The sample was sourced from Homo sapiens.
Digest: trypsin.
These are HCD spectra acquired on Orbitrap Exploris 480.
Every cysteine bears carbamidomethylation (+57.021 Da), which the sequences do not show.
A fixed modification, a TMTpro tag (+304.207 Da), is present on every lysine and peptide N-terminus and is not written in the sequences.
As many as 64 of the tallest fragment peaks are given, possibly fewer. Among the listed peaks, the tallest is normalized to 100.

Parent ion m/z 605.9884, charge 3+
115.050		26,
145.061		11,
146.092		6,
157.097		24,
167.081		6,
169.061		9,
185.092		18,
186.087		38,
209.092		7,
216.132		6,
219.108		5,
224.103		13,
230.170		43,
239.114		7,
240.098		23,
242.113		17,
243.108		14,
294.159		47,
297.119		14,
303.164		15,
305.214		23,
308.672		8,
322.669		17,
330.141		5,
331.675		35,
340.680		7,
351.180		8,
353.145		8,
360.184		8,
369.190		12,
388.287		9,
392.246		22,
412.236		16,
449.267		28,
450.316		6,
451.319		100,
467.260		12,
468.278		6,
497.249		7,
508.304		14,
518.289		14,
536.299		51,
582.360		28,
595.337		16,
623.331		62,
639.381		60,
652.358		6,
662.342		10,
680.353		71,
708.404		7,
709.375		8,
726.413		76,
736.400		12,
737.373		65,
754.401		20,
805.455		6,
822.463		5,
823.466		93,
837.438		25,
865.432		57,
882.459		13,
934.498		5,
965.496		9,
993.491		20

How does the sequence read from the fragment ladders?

Since the precursor at m/z 605.9884 has charge 3+, its neutral mass is 1814.943 Da.

The y ions, taken from the C-terminus, build up from water plus a proton (19.018):
y1 451.319: +432.301 = K(+304.21)
y2 582.360: +131.041 = M
y3 639.381: +57.021 = G
y4 726.413: +87.032 = S
y5 823.466: +97.053 = P
Remaining mass between the last y ion and MH+: 992.48 = a gap of unknown composition

From a start of one proton (1.007), the b ions read from the N-terminal end:
b1 392.246: +391.239 = S with the terminal +304.21
b2 449.267: +57.021 = G
b3 536.299: +87.032 = S
b4 623.331: +87.032 = S
b5 680.353: +57.022 = G
b6 737.373: +57.020 = G
b7 865.432: +128.059 = Q
b8 993.491: +128.059 = Q

With a calculated mass of 1814.944 Da, SGSSGGQQPSGMK is the matched peptide.

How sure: secure, 99%
Fragment ions: 451.319 y1, 823.466 y5, 726.413 y4, 680.353 b5, 737.373 b6, 623.331 b4, 639.381 y3, 865.432 b7, 536.299 b3, 186.087 internal GQ, 449.267 b2, 582.360 y2, 115.050 internal GG, 837.438 a7, 157.097 internal PS-CO, 305.214 tag ion, 392.246 b1, 993.491 b8, 185.092 internal PS, 242.113 internal PSG, 595.337 a4, 412.236 y5 2+, 243.108 internal GGQ, 508.304 a3, 518.289 b3-H2O, 224.103 internal PSG-H2O, 467.260 y6-H2O 2+, 145.061 internal GS, 662.342 b5-H2O, 965.496 a8, 709.375 a6, 708.404 y4-H2O, 805.455 y5-H2O, 167.081 internal PS-H2O, 652.358 a5, 934.498 y6-NH3, 330.141 internal SGGQ